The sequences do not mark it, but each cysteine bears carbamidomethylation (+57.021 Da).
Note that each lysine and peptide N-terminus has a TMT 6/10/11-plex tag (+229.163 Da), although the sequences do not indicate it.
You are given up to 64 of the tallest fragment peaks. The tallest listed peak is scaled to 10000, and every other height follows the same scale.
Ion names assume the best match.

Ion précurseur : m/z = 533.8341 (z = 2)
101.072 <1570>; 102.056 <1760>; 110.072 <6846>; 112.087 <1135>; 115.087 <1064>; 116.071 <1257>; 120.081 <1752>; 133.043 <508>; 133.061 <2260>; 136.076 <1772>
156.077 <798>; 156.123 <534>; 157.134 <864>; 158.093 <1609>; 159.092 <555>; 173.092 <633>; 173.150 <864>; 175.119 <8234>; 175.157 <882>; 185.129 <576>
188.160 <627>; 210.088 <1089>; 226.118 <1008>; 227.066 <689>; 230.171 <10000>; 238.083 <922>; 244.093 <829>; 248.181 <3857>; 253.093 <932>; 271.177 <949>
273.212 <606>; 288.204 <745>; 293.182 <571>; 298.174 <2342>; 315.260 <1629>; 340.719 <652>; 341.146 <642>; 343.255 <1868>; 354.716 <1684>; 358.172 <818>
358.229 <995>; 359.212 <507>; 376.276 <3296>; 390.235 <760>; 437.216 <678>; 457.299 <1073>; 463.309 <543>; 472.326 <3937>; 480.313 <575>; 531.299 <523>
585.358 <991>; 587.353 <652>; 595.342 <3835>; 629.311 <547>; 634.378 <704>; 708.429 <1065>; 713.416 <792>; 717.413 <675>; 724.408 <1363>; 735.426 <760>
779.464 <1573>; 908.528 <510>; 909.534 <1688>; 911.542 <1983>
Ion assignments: [(110.07, "imm H"), (112.09, "imm R-NH3"), (158.09, "y(1)-NH3"), (175.12, "y(1)"), (230.17, "cleaved tag"), (271.18, "y(2)-NH3"), (288.20, "y(2)"), (315.26, "a(1)"), (343.26, "b(1)"), (354.72, "b(4)++"), (390.24, "b(5)++"), (437.22, "int HDLA"), (472.33, "y(4)"), (480.31, "b(2)"), (587.35, "y(5)"), (595.34, "b(3)"), (708.43, "b(4)"), (724.41, "y(6)"), (779.46, "b(5)")]
Top hit: IHDLALR, high, 99%
Elemental formula: C45[13C]4H84N13[15N]O12; Precursor mass error: +3.6 ppm; Taxon: Oreochromis niloticus; Neutral mass: 1065.654 Da; Order not shown by the fragments: none

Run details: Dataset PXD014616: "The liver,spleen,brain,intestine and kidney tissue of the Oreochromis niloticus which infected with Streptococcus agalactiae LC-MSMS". The sample was taken from Oreochromis niloticus niloticus. Tissue lysis in urea/SDS, reduction, alkylation, trypsin digestion, TMT labelling, pooling, high-pH reversed-phase fractionation, then nanoLC C18 with Q Exactive MS/MS (m/z 350-1300). Experimental condition: fraction: 5. The peptides result from digestion with trypsin. Acquisition details: instrument Q Exactive, fragmentation HCD.